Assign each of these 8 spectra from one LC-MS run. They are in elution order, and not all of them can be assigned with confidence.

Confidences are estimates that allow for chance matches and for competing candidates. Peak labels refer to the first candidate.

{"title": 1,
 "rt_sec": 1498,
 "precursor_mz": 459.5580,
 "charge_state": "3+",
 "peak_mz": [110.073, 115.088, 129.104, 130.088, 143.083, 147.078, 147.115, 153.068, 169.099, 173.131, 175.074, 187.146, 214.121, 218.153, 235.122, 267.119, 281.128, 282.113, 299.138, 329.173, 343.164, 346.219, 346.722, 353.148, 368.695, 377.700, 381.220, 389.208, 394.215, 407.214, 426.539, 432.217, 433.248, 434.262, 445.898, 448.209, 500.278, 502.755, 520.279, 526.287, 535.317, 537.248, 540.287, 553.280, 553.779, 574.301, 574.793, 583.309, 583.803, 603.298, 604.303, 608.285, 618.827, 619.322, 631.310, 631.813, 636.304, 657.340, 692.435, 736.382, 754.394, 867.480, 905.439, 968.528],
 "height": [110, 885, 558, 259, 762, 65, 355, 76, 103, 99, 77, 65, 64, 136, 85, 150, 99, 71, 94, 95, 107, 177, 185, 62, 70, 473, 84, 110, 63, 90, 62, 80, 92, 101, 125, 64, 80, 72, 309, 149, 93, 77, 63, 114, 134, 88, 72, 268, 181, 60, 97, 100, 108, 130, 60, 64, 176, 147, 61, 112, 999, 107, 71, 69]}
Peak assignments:
147.115  y1 +K
218.153  y2 +A
381.220  y3 +Y
500.278  y8^2+
631.310  y10^2+ +DM(+15.99)
129.104  y1-18
130.088  y1-17
110.073  H immonium
631.813  y10^2+ isotope
Sequence: NDM(+15.99)LRPHDYAK picked at isotope +1 [leaning, 80%]

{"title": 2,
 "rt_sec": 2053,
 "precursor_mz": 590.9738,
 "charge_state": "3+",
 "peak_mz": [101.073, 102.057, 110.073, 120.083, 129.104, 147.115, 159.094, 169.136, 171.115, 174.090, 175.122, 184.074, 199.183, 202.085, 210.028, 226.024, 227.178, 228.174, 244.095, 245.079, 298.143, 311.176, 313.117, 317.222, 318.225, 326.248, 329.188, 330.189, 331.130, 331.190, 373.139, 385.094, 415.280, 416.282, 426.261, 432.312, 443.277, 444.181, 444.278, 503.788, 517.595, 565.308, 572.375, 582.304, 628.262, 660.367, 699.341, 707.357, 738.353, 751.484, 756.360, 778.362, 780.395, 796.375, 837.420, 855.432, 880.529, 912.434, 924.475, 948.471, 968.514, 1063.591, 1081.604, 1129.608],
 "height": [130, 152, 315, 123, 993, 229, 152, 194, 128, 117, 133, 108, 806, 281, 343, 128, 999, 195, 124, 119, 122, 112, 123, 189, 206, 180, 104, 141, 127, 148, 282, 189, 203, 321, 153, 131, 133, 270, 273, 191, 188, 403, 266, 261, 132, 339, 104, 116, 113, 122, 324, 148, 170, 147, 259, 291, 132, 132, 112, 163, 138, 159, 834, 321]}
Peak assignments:
147.115  y1 +K
660.367  y6
1129.608  y11
565.308  y11^2+
202.085  b2 +NS
331.130  b3 +E
738.353  b7
129.104  y1-18
184.074  b2-18
313.117  b3-18
174.090  a2
102.057  E immonium
110.073  H immonium
Sequence: NSENPVPMAGIPHHAAK picked at isotope +1 [leaning, 80%]

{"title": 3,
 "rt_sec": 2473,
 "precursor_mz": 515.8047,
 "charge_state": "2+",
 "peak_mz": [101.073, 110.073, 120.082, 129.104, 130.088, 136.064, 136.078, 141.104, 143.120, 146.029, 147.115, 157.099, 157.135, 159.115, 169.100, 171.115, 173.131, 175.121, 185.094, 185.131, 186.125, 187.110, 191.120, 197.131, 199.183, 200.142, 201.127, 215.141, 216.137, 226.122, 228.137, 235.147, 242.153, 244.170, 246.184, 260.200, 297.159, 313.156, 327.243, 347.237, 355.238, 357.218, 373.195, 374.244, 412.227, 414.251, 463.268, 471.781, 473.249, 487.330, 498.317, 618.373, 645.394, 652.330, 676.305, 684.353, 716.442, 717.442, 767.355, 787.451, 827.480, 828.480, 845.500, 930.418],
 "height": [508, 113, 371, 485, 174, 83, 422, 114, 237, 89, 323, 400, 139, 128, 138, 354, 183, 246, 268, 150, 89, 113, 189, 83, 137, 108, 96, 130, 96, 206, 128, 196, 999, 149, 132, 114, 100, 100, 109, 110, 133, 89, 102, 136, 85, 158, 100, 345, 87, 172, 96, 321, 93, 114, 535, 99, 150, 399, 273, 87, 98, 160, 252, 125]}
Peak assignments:
147.115  y1 +K
246.184  y2 +V
374.244  y3 +Q
487.330  y4 +I
244.170  y4^2+
618.373  y5 +M
717.442  y6 +V
845.500  y7 +Q
471.781  y8^2+ +P
185.094  b2 +SP
313.156  b3 +Q
412.227  b4 +V
129.104  y1-18
130.088  y1-17
357.218  y3-17
828.480  y7-17
463.268  y8-17^2+
157.099  a2
373.195  int MIQ
101.073  Q immonium
Sequence: SPQVMIQVK picked at isotope +1 [fairly confident, 90%]
Molecular formula: C45H80N12O13S | Calculated mass: 1028.5689 Da | Cleavages seen: 8 of 8

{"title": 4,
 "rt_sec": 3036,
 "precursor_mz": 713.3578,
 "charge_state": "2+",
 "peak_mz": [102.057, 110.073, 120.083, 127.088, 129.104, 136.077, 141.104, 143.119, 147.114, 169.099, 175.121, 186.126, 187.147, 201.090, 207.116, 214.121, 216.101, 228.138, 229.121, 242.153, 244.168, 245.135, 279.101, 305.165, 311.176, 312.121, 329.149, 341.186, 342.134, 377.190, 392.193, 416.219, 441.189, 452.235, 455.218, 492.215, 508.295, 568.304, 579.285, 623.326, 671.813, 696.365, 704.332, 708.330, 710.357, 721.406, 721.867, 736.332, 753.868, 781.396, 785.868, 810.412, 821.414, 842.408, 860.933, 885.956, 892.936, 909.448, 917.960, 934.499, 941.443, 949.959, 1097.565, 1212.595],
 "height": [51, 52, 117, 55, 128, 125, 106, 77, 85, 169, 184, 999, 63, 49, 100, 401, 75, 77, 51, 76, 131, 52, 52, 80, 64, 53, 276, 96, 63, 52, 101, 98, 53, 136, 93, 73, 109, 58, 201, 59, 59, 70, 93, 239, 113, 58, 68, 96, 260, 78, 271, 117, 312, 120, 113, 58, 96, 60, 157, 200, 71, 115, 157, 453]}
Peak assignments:
147.114  y1 +K
244.168  y2 +P
416.219  y4 +GS(+27.99)
579.285  y5 +Y
708.330  y6 +E
821.414  y7 +I
934.499  y8 +L
1097.565  y9 +Y
1212.595  y10 +D
214.121  b2 +NV
329.149  b3 +D
492.215  b4 +Y
129.104  y1-18
341.186  y3-18
312.121  b3-17
186.126  a2
279.101  int DY
102.057  E immonium
136.077  Y immonium
Sequence: NVDYLIEYGS(+27.99)PK [fairly confident, 90%]
Molecular formula: C65H96N14O22 | Calculated mass: 1424.6824 Da | Cleavages seen: 9 of 11

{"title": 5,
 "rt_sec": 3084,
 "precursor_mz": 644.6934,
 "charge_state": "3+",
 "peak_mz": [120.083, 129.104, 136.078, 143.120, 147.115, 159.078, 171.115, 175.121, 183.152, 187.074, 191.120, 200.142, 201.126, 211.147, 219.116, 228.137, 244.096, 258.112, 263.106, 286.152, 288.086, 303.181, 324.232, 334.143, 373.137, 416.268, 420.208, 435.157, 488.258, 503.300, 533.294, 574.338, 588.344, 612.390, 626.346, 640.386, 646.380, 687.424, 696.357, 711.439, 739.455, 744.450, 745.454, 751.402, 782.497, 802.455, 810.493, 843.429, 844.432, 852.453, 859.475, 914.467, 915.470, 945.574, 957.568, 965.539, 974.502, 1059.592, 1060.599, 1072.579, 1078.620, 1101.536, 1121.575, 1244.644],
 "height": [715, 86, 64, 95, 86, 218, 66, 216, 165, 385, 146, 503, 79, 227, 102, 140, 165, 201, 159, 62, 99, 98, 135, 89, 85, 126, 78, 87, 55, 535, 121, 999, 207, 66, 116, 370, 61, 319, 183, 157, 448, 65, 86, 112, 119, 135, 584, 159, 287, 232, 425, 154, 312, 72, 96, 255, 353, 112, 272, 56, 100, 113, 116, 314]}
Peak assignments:
175.121  y1 +R
303.181  y2 +Q
416.268  y3 +L
503.300  y4 +S
574.338  y5 +A
687.424  y6 +I
802.455  y7 +D
859.475  y8 +G
974.502  y9 +D
1121.575  y10 +F
640.386  b6
739.455  b7 +V
810.493  b8 +A
957.568  b9 +F
1244.644  b12 +DGD
286.152  y2-17
612.390  a6
782.497  a8
143.120  int VA-28
159.078  int AS
171.115  int VA
191.120  int AF-28
201.126  int SL
219.116  int AF
263.106  int FD
288.086  int DGD
334.143  int AFD
435.157  int FDGD
120.083  F immonium
Sequence: VIRDGVVAFDGDIASLQR picked at isotope +1 [confident, 99%]
Molecular formula: C84H139N25O27 | Calculated mass: 1930.0272 Da | Cleavages seen: 12 of 17

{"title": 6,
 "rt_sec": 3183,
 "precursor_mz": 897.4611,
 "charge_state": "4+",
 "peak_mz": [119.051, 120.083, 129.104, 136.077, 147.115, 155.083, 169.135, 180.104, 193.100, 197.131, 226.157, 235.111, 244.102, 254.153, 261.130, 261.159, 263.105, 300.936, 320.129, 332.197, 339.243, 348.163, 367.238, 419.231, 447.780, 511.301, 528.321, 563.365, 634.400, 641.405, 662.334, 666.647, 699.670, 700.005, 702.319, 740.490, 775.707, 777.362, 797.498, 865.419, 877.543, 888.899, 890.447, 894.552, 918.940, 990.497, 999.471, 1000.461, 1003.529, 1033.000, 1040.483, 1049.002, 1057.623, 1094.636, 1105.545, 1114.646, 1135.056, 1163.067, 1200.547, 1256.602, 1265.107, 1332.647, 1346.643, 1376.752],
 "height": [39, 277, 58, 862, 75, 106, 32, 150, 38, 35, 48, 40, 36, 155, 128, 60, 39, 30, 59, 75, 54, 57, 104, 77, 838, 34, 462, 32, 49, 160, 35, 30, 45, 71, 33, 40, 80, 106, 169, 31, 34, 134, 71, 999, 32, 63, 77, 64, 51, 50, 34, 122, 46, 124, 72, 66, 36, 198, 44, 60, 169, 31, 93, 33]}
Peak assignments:
147.115  y1 +K
261.159  y2 +N
332.197  y3 +A
528.321  y5 +PV
641.405  y6 +L
797.498  y8 +GV
894.552  y9 +P
447.780  y9^2+
1057.623  y10 +Y
1114.646  y11 +G
261.130  b2 +LM(+15.99)
348.163  b3 +S
1200.547  b11
999.471  b18^2+
666.647  b18^3+
1049.002  b19^2+ +V
699.670  b19^3+
1105.545  b20^2+ +I
1163.067  b21^2+ +D
775.707  b21^3+
1265.107  b23^2+ +FG
1346.643  b24^2+ +Y
129.104  y1-18
197.131  b2-64
1040.483  b19-17^2+
1256.602  b23-17^2+
155.083  int PG
226.157  int KP
235.111  int DF-28
254.153  int PGV
263.105  int DF
320.129  int DFG
367.238  int PGVL
563.365  int PGVLPV
120.083  F immonium
136.077  Y immonium
700.005  b19^3+ isotope
Sequence: LM(+15.99)SPSPVHYGDKPNENTNVIDFGYPGVLPVANK picked at isotope +1 [confident, 99%]
Molecular formula: C161H245N41O50S | Calculated mass: 3584.7610 Da | Cleavages seen: 16 of 32

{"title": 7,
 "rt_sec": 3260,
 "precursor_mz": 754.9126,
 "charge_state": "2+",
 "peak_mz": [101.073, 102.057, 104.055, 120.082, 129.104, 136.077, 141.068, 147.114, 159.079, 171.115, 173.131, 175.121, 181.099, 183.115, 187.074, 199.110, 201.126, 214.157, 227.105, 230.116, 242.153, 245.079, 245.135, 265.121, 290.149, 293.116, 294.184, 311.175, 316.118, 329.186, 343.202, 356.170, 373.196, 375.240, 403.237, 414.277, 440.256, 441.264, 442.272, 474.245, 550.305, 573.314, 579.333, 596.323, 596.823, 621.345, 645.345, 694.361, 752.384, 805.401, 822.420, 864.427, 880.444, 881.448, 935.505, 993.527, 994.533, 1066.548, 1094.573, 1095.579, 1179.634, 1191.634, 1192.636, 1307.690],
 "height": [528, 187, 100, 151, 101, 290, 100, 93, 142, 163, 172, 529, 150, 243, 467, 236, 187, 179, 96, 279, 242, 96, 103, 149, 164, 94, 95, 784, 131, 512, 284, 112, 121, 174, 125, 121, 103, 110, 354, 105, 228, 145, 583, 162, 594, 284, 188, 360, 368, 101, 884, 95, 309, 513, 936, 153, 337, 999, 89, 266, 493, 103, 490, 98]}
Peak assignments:
175.121  y1 +R
375.240  y3 +SI
579.333  y5 +GF
694.361  y6 +D
822.420  y7 +Q
935.505  y8 +I
1066.548  y9 +M
1179.634  y10 +L
1307.690  y11 +Q
201.126  b2 +VT
329.186  b3 +Q
442.272  b4 +L
573.314  b5 +M
805.401  y7-17
645.345  y11-18^2+
183.115  b2-18
311.175  b3-18
173.131  a2
414.277  a4
214.157  int QL-28
230.116  int TQ
242.153  int QL
245.135  int LM
343.202  int TQL
373.196  int QLM
474.245  int TQLM
101.073  Q immonium
104.055  M immonium
120.082  F immonium
Sequence: VTQLMIQDGFSIR picked at isotope +1 [confident, 99%]
Molecular formula: C66H110N18O20S | Calculated mass: 1506.7864 Da | Cleavages seen: 9 of 12

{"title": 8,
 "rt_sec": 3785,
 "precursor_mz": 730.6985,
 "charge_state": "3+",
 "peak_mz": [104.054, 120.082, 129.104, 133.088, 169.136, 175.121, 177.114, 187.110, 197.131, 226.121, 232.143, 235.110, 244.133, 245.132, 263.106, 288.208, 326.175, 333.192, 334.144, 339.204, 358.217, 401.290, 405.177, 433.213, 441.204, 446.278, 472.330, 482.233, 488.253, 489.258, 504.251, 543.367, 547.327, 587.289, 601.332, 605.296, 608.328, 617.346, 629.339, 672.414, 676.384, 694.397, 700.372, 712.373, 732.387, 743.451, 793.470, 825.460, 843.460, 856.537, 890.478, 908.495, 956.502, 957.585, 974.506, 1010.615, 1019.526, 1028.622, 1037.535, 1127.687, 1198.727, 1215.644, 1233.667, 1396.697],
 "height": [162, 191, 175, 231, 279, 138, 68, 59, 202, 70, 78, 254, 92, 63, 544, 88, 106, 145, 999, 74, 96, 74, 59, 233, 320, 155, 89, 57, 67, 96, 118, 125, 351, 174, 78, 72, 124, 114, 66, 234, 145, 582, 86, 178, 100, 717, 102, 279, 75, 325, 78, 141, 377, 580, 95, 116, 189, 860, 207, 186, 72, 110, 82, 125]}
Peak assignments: no ion series assigned
Sequence: no reliable match

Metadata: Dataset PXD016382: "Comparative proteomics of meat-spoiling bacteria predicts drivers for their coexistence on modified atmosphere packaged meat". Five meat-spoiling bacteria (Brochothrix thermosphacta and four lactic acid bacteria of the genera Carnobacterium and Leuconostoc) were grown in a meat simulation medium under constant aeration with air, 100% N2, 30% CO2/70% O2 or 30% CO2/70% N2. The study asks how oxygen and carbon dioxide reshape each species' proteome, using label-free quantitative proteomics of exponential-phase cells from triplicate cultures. Sample conditions: material: bacterial cells; medium: meat simulation medium; time: exponential growth phase. Protein cleavage by trypsin. Recorded with HCD fragmentation (instrument: Q Exactive HF-X).